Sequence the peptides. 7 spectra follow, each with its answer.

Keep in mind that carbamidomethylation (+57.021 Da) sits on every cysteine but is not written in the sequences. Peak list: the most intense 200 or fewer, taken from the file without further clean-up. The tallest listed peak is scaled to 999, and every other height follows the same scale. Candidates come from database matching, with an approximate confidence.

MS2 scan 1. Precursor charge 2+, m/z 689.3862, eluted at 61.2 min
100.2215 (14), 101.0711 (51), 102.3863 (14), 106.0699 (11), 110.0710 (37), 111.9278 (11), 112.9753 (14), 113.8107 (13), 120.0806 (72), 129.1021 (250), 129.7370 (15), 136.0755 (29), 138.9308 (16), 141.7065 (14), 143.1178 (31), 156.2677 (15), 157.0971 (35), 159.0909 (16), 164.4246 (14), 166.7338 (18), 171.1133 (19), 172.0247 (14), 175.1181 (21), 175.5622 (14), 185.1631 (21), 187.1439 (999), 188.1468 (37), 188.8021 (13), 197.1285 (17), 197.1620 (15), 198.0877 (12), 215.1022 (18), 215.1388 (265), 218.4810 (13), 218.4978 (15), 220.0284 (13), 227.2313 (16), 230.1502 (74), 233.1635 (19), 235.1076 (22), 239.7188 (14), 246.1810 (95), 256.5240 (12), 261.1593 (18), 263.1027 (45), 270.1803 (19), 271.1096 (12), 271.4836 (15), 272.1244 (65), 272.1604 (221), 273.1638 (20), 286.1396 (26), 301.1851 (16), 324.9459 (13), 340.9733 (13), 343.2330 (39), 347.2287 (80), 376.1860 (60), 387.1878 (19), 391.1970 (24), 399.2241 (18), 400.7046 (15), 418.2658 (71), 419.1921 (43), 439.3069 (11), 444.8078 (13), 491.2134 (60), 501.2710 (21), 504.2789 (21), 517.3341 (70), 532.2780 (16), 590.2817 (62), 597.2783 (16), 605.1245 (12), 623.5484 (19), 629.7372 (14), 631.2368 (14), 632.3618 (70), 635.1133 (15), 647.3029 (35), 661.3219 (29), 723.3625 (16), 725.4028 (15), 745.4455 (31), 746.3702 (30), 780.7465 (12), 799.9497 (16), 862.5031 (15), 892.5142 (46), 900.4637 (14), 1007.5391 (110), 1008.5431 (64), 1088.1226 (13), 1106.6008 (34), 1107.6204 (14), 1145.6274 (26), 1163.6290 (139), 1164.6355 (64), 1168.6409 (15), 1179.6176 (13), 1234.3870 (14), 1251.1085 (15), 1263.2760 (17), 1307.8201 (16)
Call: TLGVDFIDVATKV (prob. 99%)
Ions assigned:
246.1810: y2
347.2287: y3
418.2658: y4
517.3341: y5
632.3618: y6
745.4455: y7
892.5142: y8
1007.5391: y9
504.2789: y9++
1106.6008: y10
1163.6290: y11
215.1388: b2
272.1604: b3
1145.6274: y11-H2O
197.1285: b2-H2O
187.1439: a2
129.1021: int. GV-CO
143.1178: int. LG-CO
157.0971: int. GV
171.1133: int. LG
215.1022: int. VD
230.1502: int. TK
233.1635: int. FI-CO
235.1076: int. DF-CO
261.1593: int. FI
263.1027: int. DF
270.1803: int. LGV
272.1244: int. GVD
286.1396: int. DVA
301.1851: int. ATK
376.1860: int. DFI
387.1878: int. DVAT
399.2241: int. IDVA
419.1921: int. GVDF
491.2134: int. DFID
120.0806: immonium F
188.1468: a2 isotope
273.1638: b3 isotope
1008.5431: y9 isotope
1164.6355: y11 isotope

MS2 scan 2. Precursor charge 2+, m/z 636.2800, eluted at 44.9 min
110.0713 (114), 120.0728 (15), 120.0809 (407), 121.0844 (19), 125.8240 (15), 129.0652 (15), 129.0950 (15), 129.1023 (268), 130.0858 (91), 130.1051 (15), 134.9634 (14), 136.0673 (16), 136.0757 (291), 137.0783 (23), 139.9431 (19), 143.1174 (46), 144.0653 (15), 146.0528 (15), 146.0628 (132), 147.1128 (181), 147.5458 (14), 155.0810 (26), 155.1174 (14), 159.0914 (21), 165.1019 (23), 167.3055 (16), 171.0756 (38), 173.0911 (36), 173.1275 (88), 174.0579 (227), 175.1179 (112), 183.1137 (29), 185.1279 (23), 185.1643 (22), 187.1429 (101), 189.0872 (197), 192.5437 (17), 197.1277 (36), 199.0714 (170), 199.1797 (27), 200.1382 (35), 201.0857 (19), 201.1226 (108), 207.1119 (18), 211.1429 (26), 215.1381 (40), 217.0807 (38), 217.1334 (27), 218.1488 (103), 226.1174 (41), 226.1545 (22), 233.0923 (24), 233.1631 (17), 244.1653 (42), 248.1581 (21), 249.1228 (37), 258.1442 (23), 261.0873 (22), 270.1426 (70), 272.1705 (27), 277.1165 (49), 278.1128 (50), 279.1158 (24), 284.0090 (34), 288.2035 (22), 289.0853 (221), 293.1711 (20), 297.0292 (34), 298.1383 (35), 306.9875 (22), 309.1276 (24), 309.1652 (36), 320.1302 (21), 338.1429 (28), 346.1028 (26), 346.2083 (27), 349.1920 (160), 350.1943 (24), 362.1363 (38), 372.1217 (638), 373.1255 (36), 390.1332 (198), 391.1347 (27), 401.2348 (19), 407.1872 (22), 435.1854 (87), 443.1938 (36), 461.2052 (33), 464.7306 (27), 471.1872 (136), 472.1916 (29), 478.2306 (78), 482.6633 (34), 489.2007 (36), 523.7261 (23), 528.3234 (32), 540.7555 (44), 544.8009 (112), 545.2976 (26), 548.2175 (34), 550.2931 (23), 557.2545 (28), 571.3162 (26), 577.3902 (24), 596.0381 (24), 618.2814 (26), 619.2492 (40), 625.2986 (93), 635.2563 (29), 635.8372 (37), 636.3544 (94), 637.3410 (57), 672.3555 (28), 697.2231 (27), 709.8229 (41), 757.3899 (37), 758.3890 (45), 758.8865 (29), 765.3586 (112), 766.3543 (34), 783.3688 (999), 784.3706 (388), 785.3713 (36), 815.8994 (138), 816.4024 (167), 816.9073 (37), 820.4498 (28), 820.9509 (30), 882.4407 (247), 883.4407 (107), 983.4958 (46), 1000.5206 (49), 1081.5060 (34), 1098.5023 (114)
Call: [+42.0106]-MDTVGTFEMAK (prob. 90%)
Ions assigned:
147.1128: y1
218.1488: y2
349.1920: y3
478.2306: y4
625.2986: y5
783.3688: y7
882.4407: y8
983.4958: y9
1098.5023: y10
174.0579: b1
289.0853: b2
390.1332: b3
489.2007: b4
129.1023: y1-H2O
130.0858: y1-NH3
200.1382: y2-H2O
201.1226: y2-NH3
461.2052: y4-NH3
765.3586: y7-H2O
1081.5060: y10-NH3
540.7555: y10-H2O++
372.1217: b3-H2O
471.1872: b4-H2O
146.0628: a1
261.0873: a2
362.1363: a3
189.0872: int. DT-CO
199.0714: int. DT-H2O
217.0807: int. DT
249.1228: int. TF
258.1442: int. TVG
277.1165: int. FE
435.1854: int. GTFE
120.0809: immonium F
121.0844: immonium F isotope
130.1051: y1-H2O isotope
350.1943: y3 isotope
373.1255: b3-H2O isotope
391.1347: b3 isotope
472.1916: b4-H2O isotope
784.3706: y7 isotope
785.3713: y7 2nd isotope
883.4407: y8 isotope

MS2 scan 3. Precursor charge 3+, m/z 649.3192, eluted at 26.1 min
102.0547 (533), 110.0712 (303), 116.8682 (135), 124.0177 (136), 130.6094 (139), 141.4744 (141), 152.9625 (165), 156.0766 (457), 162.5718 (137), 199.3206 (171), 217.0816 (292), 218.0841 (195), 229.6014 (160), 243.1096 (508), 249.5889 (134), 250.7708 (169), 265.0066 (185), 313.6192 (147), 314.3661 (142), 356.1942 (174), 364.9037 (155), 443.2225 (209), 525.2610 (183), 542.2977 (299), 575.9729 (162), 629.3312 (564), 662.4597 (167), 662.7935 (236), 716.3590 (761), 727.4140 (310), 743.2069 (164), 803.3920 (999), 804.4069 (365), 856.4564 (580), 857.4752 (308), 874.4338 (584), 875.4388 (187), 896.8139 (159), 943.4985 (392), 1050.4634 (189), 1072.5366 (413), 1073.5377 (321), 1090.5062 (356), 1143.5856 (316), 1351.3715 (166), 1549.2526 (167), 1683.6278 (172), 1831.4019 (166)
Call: KRVDVEESEASSSVSISH (prob. 99%)
Ions assigned:
156.0766: y1
243.1096: y2
356.1942: y3
443.2225: y4
542.2977: y5
629.3312: y6
716.3590: y7
803.3920: y8
874.4338: y9
1090.5062: y11
727.4140: b6
856.4564: b7
943.4985: b8
1072.5366: b9
1143.5856: b10
217.0816: int. ES
102.0547: immonium E
110.0712: immonium H
875.4388: y9 isotope
1073.5377: b9 isotope

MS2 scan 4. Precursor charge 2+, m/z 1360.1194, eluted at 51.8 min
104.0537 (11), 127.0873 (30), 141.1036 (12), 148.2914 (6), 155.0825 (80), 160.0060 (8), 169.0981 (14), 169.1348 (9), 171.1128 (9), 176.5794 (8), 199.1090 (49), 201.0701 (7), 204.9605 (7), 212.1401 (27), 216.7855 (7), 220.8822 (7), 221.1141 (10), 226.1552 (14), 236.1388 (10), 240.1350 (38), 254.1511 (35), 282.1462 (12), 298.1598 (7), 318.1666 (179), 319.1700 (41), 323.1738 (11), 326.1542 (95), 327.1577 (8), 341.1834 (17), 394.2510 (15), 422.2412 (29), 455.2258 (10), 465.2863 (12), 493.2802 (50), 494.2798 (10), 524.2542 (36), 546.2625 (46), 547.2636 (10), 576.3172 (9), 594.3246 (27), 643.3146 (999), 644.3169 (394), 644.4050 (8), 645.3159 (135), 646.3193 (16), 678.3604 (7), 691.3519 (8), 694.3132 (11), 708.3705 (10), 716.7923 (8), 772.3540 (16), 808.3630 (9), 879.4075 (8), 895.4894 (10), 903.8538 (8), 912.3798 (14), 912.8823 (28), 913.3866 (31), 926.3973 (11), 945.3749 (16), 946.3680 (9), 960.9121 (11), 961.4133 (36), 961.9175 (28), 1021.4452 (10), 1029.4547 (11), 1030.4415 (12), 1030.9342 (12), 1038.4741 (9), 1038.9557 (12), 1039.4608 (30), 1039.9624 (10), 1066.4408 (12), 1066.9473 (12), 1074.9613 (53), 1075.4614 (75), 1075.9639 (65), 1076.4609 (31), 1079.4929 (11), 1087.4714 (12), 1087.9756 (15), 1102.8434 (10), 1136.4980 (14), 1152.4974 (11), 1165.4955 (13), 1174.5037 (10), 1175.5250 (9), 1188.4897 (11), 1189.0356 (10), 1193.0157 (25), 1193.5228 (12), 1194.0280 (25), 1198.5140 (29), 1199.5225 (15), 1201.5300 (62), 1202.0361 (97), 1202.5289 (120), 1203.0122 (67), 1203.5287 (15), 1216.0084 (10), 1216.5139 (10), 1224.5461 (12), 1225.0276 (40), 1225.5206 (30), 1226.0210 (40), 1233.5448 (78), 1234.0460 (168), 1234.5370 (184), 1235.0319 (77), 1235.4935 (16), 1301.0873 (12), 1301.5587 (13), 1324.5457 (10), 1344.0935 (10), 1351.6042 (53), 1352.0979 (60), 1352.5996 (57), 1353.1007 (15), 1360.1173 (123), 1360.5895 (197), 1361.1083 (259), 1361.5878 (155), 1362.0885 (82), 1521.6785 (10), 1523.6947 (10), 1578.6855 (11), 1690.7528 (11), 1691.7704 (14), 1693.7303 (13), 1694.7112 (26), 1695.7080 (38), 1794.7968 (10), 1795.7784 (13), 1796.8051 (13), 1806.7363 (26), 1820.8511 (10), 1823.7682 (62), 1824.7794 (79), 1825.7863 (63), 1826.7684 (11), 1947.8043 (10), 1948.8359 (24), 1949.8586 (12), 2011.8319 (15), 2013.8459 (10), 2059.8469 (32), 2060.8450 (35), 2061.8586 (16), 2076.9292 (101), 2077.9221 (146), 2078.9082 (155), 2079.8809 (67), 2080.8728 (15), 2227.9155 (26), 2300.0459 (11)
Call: GPVPAATNGCTGDANGHLQEEPPMPTT (prob. 99%)
Ions assigned:
221.1141: y2
318.1666: y3
546.2625: y5
643.3146: y6
772.3540: y7
1029.4547: y9
1521.6785: y14
1693.7303: y16
1794.7968: y17
2011.8319: y19
1233.5448: y24++
155.0825: b2
254.1511: b3
422.2412: b5
493.2802: b6
594.3246: b7
708.3705: b8
1198.5140: b13
1690.7528: b18
2076.9292: b21
1038.9557: b21++
1087.4714: b22++
1201.5300: b24++
1224.5461: y24-H2O++
1225.0276: y24-NH3++
236.1388: b3-H2O
576.3172: b7-H2O
691.3519: b8-NH3
2059.8469: b21-NH3
1030.4415: b21-NH3++
1193.0157: b24-NH3++
127.0873: a2
226.1552: a3
1351.6042: parent-NH3++
1360.1173: parent++
141.1036: int. PA-CO
169.0981: int. PA
171.1128: int. PT-CO
199.1090: int. PT
240.1350: int. PAA
326.1542: int. PPM
341.1834: int. PAAT
455.2258: int. PAATN
524.2542: int. PPMPT
104.0537: immonium M
319.1700: y3 isotope
327.1577: int. PPM isotope
494.2798: b6 isotope
547.2636: y5 isotope
644.3169: y6 isotope
645.3159: y6 2nd isotope
646.3193: y6 3rd isotope
1030.9342: b21-NH3++ isotope
1039.4608: b21++ isotope
1039.9624: b21++ 2nd isotope
1087.9756: b22++ isotope
1193.5228: b24-NH3++ isotope
1194.0280: b24-NH3++ 2nd isotope
1199.5225: b13 isotope
1202.0361: b24++ isotope
1202.5289: b24++ 2nd isotope
1225.5206: y24-NH3++ isotope
1226.0210: y24-NH3++ 2nd isotope
1234.0460: y24++ isotope
1234.5370: y24++ 2nd isotope
1235.0319: y24++ 3rd isotope
1352.0979: parent-NH3++ isotope
1352.5996: parent-NH3++ 2nd isotope
1353.1007: parent-NH3++ 3rd isotope
1691.7704: b18 isotope
2060.8450: b21-NH3 isotope
2061.8586: b21-NH3 2nd isotope
2077.9221: b21 isotope
2078.9082: b21 2nd isotope

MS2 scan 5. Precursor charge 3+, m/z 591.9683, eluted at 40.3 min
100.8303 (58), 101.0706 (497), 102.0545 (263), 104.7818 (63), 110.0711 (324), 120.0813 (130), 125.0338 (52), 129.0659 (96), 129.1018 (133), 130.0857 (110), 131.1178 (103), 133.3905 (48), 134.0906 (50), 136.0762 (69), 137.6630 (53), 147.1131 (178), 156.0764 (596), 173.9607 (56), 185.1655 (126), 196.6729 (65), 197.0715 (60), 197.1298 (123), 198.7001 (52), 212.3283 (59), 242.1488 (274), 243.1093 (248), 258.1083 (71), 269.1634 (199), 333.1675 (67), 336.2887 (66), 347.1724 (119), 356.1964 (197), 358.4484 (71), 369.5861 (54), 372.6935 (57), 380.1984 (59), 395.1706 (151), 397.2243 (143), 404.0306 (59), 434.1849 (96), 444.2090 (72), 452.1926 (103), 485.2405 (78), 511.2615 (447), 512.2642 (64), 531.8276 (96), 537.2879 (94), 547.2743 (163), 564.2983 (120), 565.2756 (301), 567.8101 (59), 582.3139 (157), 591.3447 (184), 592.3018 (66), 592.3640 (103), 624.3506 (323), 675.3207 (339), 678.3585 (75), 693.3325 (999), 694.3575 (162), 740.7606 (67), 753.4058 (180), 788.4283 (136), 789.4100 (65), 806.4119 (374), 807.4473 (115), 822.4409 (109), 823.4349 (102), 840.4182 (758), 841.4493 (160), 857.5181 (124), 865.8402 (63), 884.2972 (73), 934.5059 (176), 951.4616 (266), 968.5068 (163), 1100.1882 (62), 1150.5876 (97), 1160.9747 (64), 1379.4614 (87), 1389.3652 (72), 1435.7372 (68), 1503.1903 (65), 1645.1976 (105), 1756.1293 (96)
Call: EQHGLQLQSEINQLH (prob. 99%)
Ions assigned:
156.0764: y1
269.1634: y2
397.2243: y3
511.2615: y4
624.3506: y5
753.4058: y6
840.4182: y7
258.1083: b2
395.1706: b3
452.1926: b4
565.2756: b5
693.3325: b6
347.1724: b6++
806.4119: b7
380.1984: y3-NH3
951.4616: y8-NH3
434.1849: b4-H2O
547.2743: b5-H2O
675.3207: b6-H2O
102.0545: a1
242.1488: int. LQ
243.1093: int. NQ
356.1964: int. INQ
444.2090: int. SEIN
485.2405: int. EINQ
101.0706: immonium Q
110.0711: immonium H
512.2642: y4 isotope

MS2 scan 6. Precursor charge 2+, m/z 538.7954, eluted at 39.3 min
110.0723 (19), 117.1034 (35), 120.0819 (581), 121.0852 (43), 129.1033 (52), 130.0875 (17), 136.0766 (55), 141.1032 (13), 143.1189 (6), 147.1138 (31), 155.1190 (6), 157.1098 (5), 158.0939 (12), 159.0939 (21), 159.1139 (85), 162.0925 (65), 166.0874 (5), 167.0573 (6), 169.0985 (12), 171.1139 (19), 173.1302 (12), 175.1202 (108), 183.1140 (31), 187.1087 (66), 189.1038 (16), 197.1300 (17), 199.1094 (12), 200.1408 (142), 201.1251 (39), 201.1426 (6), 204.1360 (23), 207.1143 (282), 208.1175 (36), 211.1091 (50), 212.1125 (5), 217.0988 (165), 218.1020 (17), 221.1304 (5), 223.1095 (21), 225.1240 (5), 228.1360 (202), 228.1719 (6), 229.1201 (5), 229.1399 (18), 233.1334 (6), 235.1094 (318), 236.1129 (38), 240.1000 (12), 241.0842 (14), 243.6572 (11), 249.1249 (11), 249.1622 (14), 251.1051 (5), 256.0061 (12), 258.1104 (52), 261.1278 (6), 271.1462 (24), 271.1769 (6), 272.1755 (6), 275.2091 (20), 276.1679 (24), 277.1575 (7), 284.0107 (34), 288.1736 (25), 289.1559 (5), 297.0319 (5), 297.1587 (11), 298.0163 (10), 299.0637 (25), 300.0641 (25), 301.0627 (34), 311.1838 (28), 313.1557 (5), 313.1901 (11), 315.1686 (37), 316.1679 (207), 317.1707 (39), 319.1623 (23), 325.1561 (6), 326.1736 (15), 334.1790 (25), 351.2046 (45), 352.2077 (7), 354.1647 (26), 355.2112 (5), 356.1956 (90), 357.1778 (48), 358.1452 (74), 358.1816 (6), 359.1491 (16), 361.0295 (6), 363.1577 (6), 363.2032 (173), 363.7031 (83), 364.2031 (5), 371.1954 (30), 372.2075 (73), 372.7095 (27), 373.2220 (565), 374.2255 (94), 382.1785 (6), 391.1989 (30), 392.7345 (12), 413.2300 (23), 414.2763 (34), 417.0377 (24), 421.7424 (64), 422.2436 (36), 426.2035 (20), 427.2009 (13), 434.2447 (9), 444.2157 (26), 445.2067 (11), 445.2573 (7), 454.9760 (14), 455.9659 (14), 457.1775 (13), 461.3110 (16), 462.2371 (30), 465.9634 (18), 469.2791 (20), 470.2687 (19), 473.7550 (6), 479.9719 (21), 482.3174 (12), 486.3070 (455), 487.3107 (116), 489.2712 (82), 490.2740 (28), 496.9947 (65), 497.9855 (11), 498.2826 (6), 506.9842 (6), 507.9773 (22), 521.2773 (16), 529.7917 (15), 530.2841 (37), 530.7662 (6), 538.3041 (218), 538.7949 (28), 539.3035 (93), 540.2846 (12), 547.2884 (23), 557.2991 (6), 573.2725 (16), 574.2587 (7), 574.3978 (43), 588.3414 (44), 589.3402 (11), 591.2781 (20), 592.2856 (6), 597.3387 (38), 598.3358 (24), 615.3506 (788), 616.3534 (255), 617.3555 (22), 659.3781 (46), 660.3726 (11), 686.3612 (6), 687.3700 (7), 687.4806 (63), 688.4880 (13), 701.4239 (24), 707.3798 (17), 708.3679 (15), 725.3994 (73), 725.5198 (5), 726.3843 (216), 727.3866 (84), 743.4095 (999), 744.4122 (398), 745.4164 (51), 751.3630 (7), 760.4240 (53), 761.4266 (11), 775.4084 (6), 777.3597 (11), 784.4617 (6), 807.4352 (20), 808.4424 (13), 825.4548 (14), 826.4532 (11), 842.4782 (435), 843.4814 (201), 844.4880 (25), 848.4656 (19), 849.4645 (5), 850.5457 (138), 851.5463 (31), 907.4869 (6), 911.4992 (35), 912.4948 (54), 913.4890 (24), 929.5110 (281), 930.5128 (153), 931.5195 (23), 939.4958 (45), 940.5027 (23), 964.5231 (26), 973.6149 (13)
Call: FSVQELPTR (prob. 99%)
Ions assigned:
175.1202: y1
276.1679: y2
373.2220: y3
486.3070: y4
243.6572: y4++
615.3506: y5
743.4095: y6
372.2075: y6++
842.4782: y7
421.7424: y7++
929.5110: y8
235.1094: b2
334.1790: b3
462.2371: b4
591.2781: b5
157.1098: y1-H2O
158.0939: y1-NH3
355.2112: y3-H2O
356.1956: y3-NH3
469.2791: y4-NH3
597.3387: y5-H2O
725.3994: y6-H2O
726.3843: y6-NH3
363.2032: y6-H2O++
825.4548: y7-NH3
413.2300: y7-NH3++
911.4992: y8-H2O
217.0988: b2-H2O
316.1679: b3-H2O
445.2067: b4-NH3
573.2725: b5-H2O
574.2587: b5-NH3
686.3612: b6-H2O
207.1143: a2
434.2447: a4
529.7917: parent-H2O++
530.2841: parent-NH3++
538.7949: parent++
159.1139: int. SV-CO
169.0985: int. SV-H2O
171.1139: int. PT-CO
187.1087: int. SV
199.1094: int. PT
200.1408: int. VQ-CO
228.1360: int. VQ
240.1000: int. QE-H2O
258.1104: int. QE
297.1587: int. SVQ-H2O
315.1686: int. SVQ
357.1778: int. VQE
371.1954: int. QEL
120.0819: immonium F
121.0852: immonium F isotope
201.1426: int. VQ-CO isotope
208.1175: a2 isotope
218.1020: b2-H2O isotope
229.1399: int. VQ isotope
236.1129: b2 isotope
317.1707: b3-H2O isotope
358.1816: int. VQE isotope
363.7031: y6-H2O++ isotope
364.2031: y6-H2O++ 2nd isotope
372.7095: y6++ isotope
374.2255: y3 isotope
422.2436: y7++ isotope
487.3107: y4 isotope
592.2856: b5 isotope
616.3534: y5 isotope
617.3555: y5 2nd isotope
727.3866: y6-NH3 isotope
744.4122: y6 isotope
745.4164: y6 2nd isotope
826.4532: y7-NH3 isotope
843.4814: y7 isotope
844.4880: y7 2nd isotope
930.5128: y8 isotope
931.5195: y8 2nd isotope

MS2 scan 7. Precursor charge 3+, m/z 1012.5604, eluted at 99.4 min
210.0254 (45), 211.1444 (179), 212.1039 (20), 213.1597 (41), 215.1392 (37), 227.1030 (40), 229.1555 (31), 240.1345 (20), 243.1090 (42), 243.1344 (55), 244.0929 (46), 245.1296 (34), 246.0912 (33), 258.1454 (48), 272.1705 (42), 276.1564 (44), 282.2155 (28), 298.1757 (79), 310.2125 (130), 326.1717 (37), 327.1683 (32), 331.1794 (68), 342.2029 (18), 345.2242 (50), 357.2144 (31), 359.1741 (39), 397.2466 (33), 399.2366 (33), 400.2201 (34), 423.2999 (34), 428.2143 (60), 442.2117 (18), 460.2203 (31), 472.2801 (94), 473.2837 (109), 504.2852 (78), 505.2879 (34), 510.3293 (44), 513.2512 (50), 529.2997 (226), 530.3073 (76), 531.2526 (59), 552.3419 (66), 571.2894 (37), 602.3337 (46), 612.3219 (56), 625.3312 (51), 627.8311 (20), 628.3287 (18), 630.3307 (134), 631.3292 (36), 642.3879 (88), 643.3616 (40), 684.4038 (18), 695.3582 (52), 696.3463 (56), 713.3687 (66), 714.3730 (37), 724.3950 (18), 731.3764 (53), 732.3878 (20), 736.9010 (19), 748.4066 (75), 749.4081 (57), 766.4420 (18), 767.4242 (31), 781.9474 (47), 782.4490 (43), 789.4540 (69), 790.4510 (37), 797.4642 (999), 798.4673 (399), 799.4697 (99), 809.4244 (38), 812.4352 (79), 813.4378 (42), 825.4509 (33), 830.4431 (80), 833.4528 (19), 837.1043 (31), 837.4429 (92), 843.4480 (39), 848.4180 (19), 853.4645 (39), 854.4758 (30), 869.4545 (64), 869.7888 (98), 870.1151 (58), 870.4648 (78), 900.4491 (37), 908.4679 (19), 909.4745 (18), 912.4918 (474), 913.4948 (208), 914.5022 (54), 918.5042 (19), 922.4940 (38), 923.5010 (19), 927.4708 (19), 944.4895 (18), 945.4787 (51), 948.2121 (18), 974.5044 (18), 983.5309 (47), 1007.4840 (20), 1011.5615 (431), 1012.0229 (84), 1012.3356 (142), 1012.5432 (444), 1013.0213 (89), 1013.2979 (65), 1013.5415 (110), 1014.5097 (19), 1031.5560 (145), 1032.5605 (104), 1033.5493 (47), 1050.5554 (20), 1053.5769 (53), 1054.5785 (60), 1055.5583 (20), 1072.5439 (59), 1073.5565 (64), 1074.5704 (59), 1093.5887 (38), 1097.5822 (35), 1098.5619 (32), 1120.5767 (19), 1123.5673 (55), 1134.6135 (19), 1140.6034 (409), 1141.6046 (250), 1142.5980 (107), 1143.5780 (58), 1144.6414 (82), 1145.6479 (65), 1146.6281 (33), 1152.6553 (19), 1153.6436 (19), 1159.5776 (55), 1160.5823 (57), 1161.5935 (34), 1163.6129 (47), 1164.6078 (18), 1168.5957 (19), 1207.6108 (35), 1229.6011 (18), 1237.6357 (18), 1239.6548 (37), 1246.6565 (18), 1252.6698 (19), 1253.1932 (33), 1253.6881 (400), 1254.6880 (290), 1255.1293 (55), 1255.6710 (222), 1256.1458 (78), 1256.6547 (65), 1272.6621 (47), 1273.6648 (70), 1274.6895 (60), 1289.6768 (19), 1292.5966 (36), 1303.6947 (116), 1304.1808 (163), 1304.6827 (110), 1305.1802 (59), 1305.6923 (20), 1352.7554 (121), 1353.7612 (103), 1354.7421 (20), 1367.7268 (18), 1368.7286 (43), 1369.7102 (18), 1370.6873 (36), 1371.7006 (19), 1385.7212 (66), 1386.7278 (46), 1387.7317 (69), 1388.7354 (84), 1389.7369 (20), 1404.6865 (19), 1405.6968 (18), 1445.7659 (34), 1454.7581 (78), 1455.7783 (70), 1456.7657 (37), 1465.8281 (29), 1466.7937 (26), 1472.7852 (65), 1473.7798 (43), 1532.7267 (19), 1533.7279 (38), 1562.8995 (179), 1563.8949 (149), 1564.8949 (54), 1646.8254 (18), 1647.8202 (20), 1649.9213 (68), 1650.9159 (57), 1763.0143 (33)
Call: MGGITAVTVNQSLLSPLVLEVDPNIQAVR as its M+1 isotope (prob. 90%)
Ions assigned:
345.2242: y3
473.2837: y4
797.4642: y7
399.2366: y7++
912.4918: y8
1140.6034: y10
1253.6881: y11
1352.7554: y12
1465.8281: y13
1562.8995: y14
781.9474: y14++
1649.9213: y15
1763.0143: y16
1152.6553: y21++
246.0912: b3
359.1741: b4
460.2203: b5
531.2526: b6
630.3307: b7
731.3764: b8
830.4431: b9
944.4895: b10
1072.5439: b11
1159.5776: b12
1272.6621: b13
1472.7852: b15
1123.5673: y10-NH3
442.2117: b5-H2O
513.2512: b6-H2O
612.3219: b7-H2O
713.3687: b8-H2O
812.4352: b9-H2O
927.4708: b10-NH3
1367.7268: b14-H2O
1368.7286: b14-NH3
1454.7581: b15-H2O
331.1794: a4
602.3337: a7
211.1444: int. PL
212.1039: int. PN
213.1597: int. LV
215.1392: int. IT
243.1090: int. NQ
243.1344: int. LE
298.1757: int. LSP
310.2125: int. PLV
342.2029: int. VLE
397.2466: int. SPLV
423.2999: int. PLVL
552.3419: int. PLVLE
631.3292: b7 isotope
714.3730: b8-H2O isotope
782.4490: y14++ isotope
798.4673: y7 isotope
799.4697: y7 2nd isotope
813.4378: b9-H2O isotope
913.4948: y8 isotope
914.5022: y8 2nd isotope
1073.5565: b11 isotope
1141.6046: y10 isotope
1142.5980: y10 2nd isotope
1160.5823: b12 isotope
1161.5935: b12 2nd isotope
1254.6880: y11 isotope
1273.6648: b13 isotope
1353.7612: y12 isotope
1473.7798: b15 isotope
1563.8949: y14 isotope
1564.8949: y14 2nd isotope
1650.9159: y15 isotope

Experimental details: Sample source (organism): Homo sapiens. Fragmentation technique: HCD.